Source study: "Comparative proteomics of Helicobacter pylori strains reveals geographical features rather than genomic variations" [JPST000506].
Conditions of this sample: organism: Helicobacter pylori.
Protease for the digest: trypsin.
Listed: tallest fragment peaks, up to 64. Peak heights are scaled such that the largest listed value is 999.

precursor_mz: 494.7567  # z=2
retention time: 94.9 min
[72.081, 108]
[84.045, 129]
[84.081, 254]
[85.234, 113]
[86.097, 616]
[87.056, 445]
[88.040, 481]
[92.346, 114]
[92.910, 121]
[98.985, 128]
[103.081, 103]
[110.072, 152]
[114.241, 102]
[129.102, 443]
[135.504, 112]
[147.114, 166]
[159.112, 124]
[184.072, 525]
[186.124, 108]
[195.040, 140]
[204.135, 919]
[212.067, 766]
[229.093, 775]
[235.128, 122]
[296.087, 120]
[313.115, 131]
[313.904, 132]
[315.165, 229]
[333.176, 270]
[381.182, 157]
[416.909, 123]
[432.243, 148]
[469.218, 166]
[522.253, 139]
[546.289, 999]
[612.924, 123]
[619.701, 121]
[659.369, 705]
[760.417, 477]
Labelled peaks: 72.081 (V immonium), 84.045 (E-18 immonium), 84.081 (K-17 immonium), 86.097 (L/I immonium), 87.056 (a1), 129.102 (y1-18), 147.114 (y1), 186.124 (y2-18), 204.135 (y2), 212.067 (b2-17), 229.093 (b2), 313.115 (b3-17), 315.165 (y3-18), 333.176 (y3), 432.243 (y4), 546.289 (y5), 659.369 (y6), 760.417 (y7)
Putative IDs: {"NNTLNVEGK": "99%"}
Modifications: none
Molecular formula: C40H69N13O16
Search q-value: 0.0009
Residues the ladder does not order: none